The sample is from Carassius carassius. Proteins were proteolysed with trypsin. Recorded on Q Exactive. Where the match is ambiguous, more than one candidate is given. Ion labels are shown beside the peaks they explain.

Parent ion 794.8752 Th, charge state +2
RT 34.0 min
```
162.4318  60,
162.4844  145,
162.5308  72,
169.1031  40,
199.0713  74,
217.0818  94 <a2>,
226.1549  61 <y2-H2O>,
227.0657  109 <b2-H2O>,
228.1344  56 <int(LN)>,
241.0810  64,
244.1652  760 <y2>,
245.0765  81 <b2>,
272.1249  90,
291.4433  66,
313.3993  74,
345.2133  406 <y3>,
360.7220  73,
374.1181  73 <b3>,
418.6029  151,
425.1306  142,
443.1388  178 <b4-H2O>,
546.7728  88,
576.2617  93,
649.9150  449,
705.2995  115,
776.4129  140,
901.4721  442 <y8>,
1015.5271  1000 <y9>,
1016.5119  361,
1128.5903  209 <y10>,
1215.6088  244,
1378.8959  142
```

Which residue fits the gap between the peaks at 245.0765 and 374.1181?
Gap 129.0416: glutamate (E), residue mass 129.0426.

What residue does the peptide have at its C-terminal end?
K (lysine).

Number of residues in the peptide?
It has 14 residues.

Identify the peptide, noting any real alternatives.
EDESLNNQNSLTPK [99%]

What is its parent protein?
Chondroitin sulfate proteoglycan 5b isoform X1 (cspg5b, A0A6P6RIY3, Carassius auratus), residues 428 to 441.

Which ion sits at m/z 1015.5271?
The signal at m/z 1015.5271 corresponds to y9, namely the last 9 residues (NNQNSLTPK), charge 1+.

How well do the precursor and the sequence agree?
The theoretical value, m/z 794.8761, yields a relative error of -1.1 ppm.